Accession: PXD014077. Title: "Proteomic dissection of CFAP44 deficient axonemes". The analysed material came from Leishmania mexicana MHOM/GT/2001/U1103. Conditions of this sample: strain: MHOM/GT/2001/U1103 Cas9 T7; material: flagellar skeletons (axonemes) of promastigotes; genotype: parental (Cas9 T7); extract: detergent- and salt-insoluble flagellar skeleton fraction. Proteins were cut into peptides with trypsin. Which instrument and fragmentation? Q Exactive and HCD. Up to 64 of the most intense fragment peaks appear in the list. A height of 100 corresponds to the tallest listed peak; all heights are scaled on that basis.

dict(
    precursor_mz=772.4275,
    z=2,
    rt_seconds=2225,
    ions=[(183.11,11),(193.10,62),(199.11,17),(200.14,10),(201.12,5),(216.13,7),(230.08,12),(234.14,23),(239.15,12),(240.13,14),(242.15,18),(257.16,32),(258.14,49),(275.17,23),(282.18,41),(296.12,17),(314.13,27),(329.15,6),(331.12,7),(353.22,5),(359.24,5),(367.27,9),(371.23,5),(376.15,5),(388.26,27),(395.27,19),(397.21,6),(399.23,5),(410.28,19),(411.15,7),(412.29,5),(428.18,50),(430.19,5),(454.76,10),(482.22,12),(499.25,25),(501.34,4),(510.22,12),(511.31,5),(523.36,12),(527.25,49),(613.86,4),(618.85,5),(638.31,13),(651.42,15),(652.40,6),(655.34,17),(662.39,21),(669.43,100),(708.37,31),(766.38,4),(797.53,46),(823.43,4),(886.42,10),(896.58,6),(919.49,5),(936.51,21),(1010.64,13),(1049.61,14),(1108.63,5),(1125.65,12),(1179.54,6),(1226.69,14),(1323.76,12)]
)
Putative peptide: GYPTDNVKPAILQK 99%
Mods: none
Molecular formula: C70H114N18O21
Error: -0.1 ppm
Intensity explained: 65%
Bond coverage: 10 of 13
Observed mass: 1542.840 Da
Order not shown by the fragments: G1-Y2, P9-A10, Q13-K14
Identified fragments:
m/z 193.10: a2
m/z 257.16: y2-H2O
m/z 258.14: y2-NH3
m/z 275.17: y2
m/z 282.18: internal PAI
m/z 296.12: internal PTD-H2O
m/z 314.13: internal PTD
m/z 329.15: internal DNV
m/z 331.12: internal TDN
m/z 371.23: y3-NH3
m/z 388.26: y3
m/z 395.27: internal PAIL
m/z 410.28: internal KPAI
m/z 428.18: internal PTDN
m/z 430.19: internal TDNV
m/z 501.34: y4
m/z 527.25: internal PTDNV
m/z 613.86: y11^2
m/z 652.40: y6-NH3
m/z 655.34: internal PTDNVK
m/z 662.39: y12^2
m/z 669.43: y6
m/z 797.53: y7
m/z 896.58: y8
m/z 1010.64: y9
m/z 1108.63: y10-NH3
m/z 1125.65: y10
m/z 1226.69: y11
m/z 1323.76: y12